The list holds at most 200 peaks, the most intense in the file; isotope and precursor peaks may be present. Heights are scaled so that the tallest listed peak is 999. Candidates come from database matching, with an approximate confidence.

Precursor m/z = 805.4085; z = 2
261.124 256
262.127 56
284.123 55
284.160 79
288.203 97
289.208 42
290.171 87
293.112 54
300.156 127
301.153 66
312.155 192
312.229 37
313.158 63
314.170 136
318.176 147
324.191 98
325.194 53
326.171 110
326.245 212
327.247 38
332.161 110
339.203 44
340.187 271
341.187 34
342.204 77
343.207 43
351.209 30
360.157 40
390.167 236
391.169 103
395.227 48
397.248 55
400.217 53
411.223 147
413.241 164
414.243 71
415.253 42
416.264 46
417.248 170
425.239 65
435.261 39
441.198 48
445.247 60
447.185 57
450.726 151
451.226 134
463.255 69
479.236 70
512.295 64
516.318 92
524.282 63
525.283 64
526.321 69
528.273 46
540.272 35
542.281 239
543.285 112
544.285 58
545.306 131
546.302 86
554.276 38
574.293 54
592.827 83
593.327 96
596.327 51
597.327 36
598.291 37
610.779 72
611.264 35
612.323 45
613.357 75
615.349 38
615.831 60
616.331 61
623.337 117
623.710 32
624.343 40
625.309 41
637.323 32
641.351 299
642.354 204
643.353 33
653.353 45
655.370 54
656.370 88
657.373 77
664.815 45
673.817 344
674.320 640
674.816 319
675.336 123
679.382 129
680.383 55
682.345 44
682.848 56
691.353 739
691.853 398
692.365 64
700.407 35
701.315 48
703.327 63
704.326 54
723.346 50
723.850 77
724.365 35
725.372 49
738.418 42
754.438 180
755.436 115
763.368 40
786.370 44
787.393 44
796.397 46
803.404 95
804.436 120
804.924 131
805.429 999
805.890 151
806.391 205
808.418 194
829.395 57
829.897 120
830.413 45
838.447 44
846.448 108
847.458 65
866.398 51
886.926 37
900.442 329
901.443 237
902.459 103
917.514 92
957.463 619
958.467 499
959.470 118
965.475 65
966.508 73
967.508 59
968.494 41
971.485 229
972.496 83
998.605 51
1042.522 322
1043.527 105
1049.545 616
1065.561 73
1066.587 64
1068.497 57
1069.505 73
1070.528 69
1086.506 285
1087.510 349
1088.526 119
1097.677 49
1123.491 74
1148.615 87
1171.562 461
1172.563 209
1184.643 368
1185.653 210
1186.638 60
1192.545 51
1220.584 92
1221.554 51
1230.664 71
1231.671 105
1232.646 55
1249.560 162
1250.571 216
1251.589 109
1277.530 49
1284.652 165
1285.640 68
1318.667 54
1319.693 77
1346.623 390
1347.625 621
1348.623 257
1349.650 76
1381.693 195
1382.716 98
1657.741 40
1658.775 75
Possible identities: {"DIPLEAYEYVVNGK": 0.99}
Formula: C74H112N16O24
Intensity explained: 21%
Bonds covered: 10 of 13
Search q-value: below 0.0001
From protein: Restriction/modification enzyme (MXAN_1808, Q1DBB9)
Residues the ladder does not order: D1-I2, N12-K14
Fragment annotation: 301.153 = y3-NH3; 314.170 = LEA internal; 318.176 = y3; 326.171 = b3; 340.187 = PLE internal; 341.187 = PLE internal iso1; 400.217 = y4-NH3; 411.223 = PLEA internal; 417.248 = y4; 516.318 = y5; 679.382 = y6; 680.383 = y6 iso1; 682.345 = y12-H2O++; 682.848 = y12-NH3++; 691.353 = y12++; 691.853 = y12++ iso1; 703.327 = PLEAYE internal; 704.326 = PLEAYE internal iso1; 796.397 = prec-H2O++; 808.418 = y7; 971.485 = y8; 972.496 = y8 iso1; 1042.522 = y9; 1043.527 = y9 iso1; 1171.562 = y10; 1172.563 = y10 iso1; 1284.652 = y11; 1381.693 = y12
Likely also present: EVLAEVLPDVPYEGPEEEQLR/3 at m/z 804.41, with 288.203 = y2; 342.204 = b3; 413.241 = b4; 416.264 = y3; 542.281 = b5; 545.306 = y4; 641.351 = b6; 754.438 = b7; 900.442 = y7; 957.463 = y8; 1086.506 = y9; 1346.623 = y11

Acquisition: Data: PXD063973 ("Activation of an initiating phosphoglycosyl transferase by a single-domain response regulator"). Organism: Myxococcus xanthus DK 1622. Conditions of this sample: strain: DK1622 background; material: cells. Digestion was done with trypsin. Mass spectrometer Orbitrap Exploris 480, fragmentation HCD.